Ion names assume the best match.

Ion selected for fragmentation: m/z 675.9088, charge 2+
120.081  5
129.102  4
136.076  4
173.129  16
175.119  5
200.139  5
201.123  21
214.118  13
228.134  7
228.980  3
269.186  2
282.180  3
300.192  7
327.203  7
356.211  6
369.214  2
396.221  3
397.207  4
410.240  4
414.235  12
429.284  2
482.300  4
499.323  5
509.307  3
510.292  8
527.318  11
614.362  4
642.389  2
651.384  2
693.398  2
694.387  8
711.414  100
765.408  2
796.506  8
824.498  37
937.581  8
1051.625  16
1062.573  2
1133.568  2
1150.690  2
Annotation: 175.119 = y1 | 614.362 = y6 | 711.414 = y7 | 356.211 = y7^2 | 824.498 = y8 | 937.581 = y9 | 1051.625 = y10 | 1150.690 = y11 | 201.123 = b2 | 300.192 = b3 | 414.235 = b4 | 527.318 = b5 | 693.398 = y7-H2O | 694.387 = y7-NH3 | 282.180 = b3-H2O | 396.221 = b4-H2O | 397.207 = b4-NH3 | 509.307 = b5-H2O | 510.292 = b5-NH3 | 173.129 = a2 | 499.323 = a5 | 200.139 = int NI-CO | 214.118 = int VN | 228.134 = int NI | 327.203 = int LVN
Leading candidate: SLVNIIPPASALR
Estimated confidence: firm, 99%
PTMs: none
Calculated mass: 1349.8031 Da
Precursor mass error: -0.0 ppm
Intensity explained: 86%
Backbone bonds with an ion: 7 of 12
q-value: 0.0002
Order not shown by the fragments: S1-L2, P8-L12

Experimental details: Proteins were digested with trypsin. The spectra come from Orbitrap Exploris 480, and fragmentation was by HCD.